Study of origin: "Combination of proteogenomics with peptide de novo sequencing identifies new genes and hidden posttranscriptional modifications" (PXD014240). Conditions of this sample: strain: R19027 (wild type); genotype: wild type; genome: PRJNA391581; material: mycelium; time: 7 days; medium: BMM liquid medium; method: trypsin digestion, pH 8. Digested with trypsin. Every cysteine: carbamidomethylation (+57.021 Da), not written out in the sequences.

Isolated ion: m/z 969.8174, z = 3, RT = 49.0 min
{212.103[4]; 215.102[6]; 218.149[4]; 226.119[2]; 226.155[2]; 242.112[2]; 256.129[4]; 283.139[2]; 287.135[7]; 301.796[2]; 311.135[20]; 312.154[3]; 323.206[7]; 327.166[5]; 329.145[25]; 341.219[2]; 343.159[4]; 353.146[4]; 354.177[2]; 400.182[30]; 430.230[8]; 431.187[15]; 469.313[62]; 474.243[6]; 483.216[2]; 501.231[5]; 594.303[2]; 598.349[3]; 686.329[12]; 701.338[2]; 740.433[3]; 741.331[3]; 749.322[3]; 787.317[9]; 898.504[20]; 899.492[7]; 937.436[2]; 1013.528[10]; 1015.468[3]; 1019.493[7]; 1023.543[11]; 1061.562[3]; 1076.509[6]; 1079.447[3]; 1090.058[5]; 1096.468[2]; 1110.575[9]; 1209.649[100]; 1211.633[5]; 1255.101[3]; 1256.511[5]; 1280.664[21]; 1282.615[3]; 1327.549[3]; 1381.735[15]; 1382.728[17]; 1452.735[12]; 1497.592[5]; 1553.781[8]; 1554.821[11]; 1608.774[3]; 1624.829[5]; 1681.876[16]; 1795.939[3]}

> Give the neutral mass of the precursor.
By the relation M = (m/z − 1.00728) × 3, M is 2906.430 Da.

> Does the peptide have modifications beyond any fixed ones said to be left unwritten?
Yes. On the peptide: acetylation on the N-terminus.

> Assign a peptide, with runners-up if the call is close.
(+42.01)-ATNATDNGPTQIGATATAPVDGTAAEPPKK (0.99)

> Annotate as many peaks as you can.
b2 = 215.102 | PK internal = 226.155 | GPT internal = 256.129 | TNA internal = 287.135 | b3-H2O = 311.135 | PVD internal = 312.154 | PPK internal = 323.206 | PTQ internal = 327.166 | b3 = 329.145 | b4 = 400.182 | y4 = 469.313 | b5-H2O = 483.216 | b5 = 501.231 | y5 = 598.349 | y7 = 740.433 | b8 = 787.317 | y9 = 898.504 | y10 = 1013.528 | b11-NH3 = 1096.468 | y12 = 1209.649 | y14 = 1381.735 | y14 13C = 1382.728 | y18 = 1681.876